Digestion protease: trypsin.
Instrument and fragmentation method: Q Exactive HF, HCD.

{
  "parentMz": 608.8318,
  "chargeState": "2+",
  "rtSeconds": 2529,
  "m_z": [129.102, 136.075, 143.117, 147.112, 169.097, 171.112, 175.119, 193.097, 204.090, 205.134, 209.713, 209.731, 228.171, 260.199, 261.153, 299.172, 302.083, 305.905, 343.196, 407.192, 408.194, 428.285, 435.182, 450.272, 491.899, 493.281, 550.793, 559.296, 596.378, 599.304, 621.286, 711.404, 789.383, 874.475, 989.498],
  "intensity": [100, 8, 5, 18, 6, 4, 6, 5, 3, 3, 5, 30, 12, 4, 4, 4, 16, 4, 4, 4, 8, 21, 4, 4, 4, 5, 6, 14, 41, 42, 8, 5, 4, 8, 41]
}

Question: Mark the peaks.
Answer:
y1-H2O	129.10
y6	596.38
y9	989.50
y4	428.29
y1	147.11
y10²⁺	559.30
b2	228.17
immonium Y	136.08
b5	621.29
y8	874.48
int(PA)	169.10
y10-NH3²⁺	550.79
y7	711.40
int(PAPAI)	450.27
y2	260.20
int(KDY)	407.19
b7	789.38
b3	343.20

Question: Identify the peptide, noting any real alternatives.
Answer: VKDYDPAPAIK
Match probability: 0.99
Could also be: -